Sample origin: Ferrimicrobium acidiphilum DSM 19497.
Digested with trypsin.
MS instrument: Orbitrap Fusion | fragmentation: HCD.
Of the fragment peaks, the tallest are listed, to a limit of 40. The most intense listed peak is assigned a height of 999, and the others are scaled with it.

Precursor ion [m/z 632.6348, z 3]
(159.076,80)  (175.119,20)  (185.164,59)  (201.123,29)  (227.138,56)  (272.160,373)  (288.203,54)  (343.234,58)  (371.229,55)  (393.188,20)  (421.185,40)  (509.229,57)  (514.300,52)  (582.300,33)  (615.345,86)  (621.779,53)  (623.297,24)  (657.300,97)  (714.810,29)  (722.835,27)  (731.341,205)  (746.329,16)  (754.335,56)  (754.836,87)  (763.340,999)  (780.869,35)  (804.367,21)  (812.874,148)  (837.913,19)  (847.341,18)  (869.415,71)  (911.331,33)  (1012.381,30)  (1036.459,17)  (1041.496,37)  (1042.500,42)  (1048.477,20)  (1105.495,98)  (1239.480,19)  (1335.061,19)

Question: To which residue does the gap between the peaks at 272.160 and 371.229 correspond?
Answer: It works out to 99.069, which fits valine (V) (residue mass 99.068).

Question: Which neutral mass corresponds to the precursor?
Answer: 1894.883 Da, which is the difference m/z − 1.00728 multiplied by 3.

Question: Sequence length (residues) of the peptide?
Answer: It contains 18 residues.

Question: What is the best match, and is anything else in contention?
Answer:
  SALVPDAHGGNM[Oxidation]DTPELR 0.99

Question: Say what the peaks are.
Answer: {"b2": 159.076, "y1": 175.119, "b3": 272.160, "y2": 288.203, "a4": 343.234, "b4": 371.229, "int(PDAH)": 421.185, "y4": 514.300, "y5": 615.345, "y11²⁺": 621.779, "y12²⁺": 657.300, "y13²⁺": 714.810, "y14-CH4SO²⁺": 731.341, "y14-H2O²⁺": 754.335, "y14-H2O²⁺ isotope": 754.836, "y14²⁺": 763.340, "y15-CH4SO²⁺": 780.869, "y15-NH3²⁺": 804.367, "y15²⁺": 812.874, "y16²⁺": 869.415, "y10-CH4SO": 1041.496, "y10-CH4SO isotope": 1042.500, "y9": 1048.477, "y10": 1105.495}